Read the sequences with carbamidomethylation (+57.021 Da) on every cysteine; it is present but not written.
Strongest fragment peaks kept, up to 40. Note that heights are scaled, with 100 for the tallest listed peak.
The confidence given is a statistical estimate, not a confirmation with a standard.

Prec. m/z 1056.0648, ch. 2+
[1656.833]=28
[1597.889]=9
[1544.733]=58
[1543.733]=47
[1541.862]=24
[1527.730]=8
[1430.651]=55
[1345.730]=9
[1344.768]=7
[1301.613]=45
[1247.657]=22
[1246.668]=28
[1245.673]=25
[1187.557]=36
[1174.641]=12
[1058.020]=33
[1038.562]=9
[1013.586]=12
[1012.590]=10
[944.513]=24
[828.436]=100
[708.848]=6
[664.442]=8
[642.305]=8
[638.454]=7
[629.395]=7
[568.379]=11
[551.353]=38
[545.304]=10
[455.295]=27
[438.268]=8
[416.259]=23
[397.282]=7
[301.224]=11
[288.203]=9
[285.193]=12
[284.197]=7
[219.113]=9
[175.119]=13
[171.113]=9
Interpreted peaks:
175.12  y1 +R
288.20  y2 +I
416.26  y3 +Q
545.30  y4 +E
828.44  y6 +PW
1187.56  y9 +MPM
1301.61  y10 +N
1430.65  y11 +E
1543.73  y12 +L
1656.83  y13 +L
171.11  b2 +AV
284.20  b3 +L
455.30  b4 +K(carb)
568.38  b5 +L
642.31  y10-H2O^2
438.27  b4-NH3
551.35  b5-NH3
664.44  b6-NH3
1038.56  b9-NH3
285.19  internal-LK(carb)
1544.73  y12 13C
Assignment: AVLK(carb)LLENMPMPWEQIR (50%) or (carb)-AVLKLLENMPMPWEQIR (45%)
Positional isomers that this scan does not fully resolve.
Protein match: Pre-mRNA-processing-splicing factor 8 (PRPF8, Q6P2Q9)
Protein positions: 98-114
Organism: Homo sapiens

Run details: The sample was taken from Homo sapiens. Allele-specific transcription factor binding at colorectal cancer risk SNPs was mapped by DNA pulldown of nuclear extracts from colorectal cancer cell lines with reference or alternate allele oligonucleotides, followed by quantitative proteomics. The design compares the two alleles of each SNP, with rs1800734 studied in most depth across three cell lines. Sample conditions: strain: LoVo. These are HCD spectra.